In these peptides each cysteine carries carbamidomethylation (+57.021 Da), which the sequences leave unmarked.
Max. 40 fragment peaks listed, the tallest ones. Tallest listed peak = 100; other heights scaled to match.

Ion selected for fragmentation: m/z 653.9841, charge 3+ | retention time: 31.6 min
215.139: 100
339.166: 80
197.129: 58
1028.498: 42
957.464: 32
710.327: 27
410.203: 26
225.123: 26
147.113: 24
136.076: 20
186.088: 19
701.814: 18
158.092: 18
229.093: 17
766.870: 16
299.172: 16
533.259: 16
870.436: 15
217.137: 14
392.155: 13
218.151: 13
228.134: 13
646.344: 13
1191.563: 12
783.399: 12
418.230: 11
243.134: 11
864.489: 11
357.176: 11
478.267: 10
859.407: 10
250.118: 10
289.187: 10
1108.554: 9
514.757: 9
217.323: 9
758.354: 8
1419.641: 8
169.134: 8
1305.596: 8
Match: EINALNNYASSHIDEAAK (almost certain, 99%)
Modified residues: none
Elemental formula: C83H130N24O31
Mass error: -1.5 ppm
Bonds covered: 16 of 17
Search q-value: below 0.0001
Residues the ladder does not order: E1-I2
Explained peaks: 136.08 is immonium Y, 147.11 is y1, 158.09 is int(NA-CO), 186.09 is int(NA), 215.14 is a2, 218.15 is y2, 225.12 is b2-H2O, 228.13 is int(IN), 229.09 is int(NN), 243.13 is b2, 289.19 is y3, 299.17 is int(INA), 339.17 is b3-H2O, 357.18 is b3, 392.16 is int(NNY), 410.20 is b4-H2O, 418.23 is y4, 514.76 is y10 2+, 533.26 is y5, 646.34 is y6, 701.81 is y13-NH3 2+, 710.33 is y13 2+, 758.35 is y14-NH3 2+, 766.87 is y14 2+, 783.40 is y7, 859.41 is y16 2+, 870.44 is y8, 957.46 is y9, 1028.50 is y10, 1191.56 is y11, 1305.60 is y12, 1419.64 is y13

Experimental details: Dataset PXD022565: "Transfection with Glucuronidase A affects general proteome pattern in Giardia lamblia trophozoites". The sample was taken from Giardia duodenalis assemblage B. The digesting enzyme was trypsin. Which instrument and fragmentation? Q Exactive HF and HCD.